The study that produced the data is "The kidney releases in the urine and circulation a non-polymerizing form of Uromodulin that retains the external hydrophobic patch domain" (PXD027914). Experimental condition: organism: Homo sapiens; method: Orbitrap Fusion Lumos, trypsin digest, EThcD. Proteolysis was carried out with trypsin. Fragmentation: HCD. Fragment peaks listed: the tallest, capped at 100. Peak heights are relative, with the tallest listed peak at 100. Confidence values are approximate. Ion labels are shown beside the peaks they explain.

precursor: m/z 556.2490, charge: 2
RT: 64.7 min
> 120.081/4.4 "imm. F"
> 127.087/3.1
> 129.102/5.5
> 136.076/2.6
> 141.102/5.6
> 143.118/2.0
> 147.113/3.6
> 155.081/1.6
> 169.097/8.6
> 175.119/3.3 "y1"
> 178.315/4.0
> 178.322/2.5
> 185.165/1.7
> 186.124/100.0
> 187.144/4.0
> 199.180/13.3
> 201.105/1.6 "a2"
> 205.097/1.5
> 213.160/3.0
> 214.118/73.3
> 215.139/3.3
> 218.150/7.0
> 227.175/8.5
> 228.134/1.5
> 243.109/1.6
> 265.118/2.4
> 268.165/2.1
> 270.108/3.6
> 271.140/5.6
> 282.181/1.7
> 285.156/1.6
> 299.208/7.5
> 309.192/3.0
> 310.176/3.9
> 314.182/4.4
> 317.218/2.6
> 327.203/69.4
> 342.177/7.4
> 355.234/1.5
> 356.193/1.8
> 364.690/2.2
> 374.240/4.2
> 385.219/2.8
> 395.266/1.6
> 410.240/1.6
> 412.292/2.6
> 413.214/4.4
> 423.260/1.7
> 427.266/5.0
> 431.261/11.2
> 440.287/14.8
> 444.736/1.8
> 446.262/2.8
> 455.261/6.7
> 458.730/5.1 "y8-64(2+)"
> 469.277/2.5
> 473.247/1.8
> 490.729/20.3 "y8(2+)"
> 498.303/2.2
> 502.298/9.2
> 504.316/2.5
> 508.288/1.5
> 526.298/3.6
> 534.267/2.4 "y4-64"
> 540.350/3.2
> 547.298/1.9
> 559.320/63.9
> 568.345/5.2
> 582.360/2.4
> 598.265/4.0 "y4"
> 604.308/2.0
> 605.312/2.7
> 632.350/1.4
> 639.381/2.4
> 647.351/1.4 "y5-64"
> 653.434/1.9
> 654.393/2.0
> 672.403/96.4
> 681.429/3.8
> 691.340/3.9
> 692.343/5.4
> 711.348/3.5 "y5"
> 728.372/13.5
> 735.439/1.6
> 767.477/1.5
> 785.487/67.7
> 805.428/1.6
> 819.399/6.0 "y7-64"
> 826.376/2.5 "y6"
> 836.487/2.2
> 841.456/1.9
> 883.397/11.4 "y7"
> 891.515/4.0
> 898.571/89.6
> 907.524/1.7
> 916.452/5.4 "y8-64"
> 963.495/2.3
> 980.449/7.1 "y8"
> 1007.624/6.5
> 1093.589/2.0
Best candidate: MPGDLFM[+15.9949]ER
Probability: 90%
Also possible: none found
Elemental formula: C47H74N12O15S2; Calculated mass: 1110.4838 Da; Precursor mass error: -0.3 ppm; Backbone bonds with an ion: 6 of 8; Measured neutral mass: 1110.483 Da
Another precursor seems to contribute: NVLIIGAGGVAK (2+, m/z 556.35): 147.113 is y1 | 214.118 is b2 | 218.150 is y2 | 317.218 is y3 | 327.203 is b3 | 374.240 is y4 | 431.261 is y5 | 440.287 is b4 | 502.298 is y6 | 559.320 is y7 | 672.403 is y8 | 681.429 is b7 | 785.487 is y9 | 898.571 is y10